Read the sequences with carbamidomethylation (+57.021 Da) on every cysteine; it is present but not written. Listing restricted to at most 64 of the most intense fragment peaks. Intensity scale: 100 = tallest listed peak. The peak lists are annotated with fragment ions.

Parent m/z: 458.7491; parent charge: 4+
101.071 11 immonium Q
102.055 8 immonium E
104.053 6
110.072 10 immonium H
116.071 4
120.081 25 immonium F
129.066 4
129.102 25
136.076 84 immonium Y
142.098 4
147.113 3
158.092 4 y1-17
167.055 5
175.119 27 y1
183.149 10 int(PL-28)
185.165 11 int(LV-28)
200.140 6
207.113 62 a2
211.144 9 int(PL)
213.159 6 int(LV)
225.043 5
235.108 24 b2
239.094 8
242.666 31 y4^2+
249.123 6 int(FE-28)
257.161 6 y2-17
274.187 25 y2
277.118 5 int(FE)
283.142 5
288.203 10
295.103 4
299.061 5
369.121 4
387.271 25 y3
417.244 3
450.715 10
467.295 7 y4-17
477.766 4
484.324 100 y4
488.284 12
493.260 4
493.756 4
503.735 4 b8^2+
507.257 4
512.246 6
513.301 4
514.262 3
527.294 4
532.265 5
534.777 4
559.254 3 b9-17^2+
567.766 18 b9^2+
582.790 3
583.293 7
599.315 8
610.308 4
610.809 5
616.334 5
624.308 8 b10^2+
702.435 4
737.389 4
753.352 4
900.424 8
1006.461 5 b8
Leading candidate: AYFEKTHEQLTPLVR, probability 99%
Modifications: none; Molecular formula: C84H130N22O24; Theoretical neutral mass: 1830.9628 Da; Explained intensity: 71%; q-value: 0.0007; Source protein: Apolipoprotein A-II (Apoa2, P09813); Location: 63-77; Taxon: Mus musculus; Precursor neutral mass: 1830.967 Da

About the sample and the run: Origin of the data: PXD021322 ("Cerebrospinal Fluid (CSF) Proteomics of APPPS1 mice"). Species of origin: Mus musculus. Recorded for this sample: material: cerebrospinal fluid; time: adult. The peptides come from proteins digested with trypsin. The peptide ions were fragmented by HCD; the mass spectrometer was Q Exactive.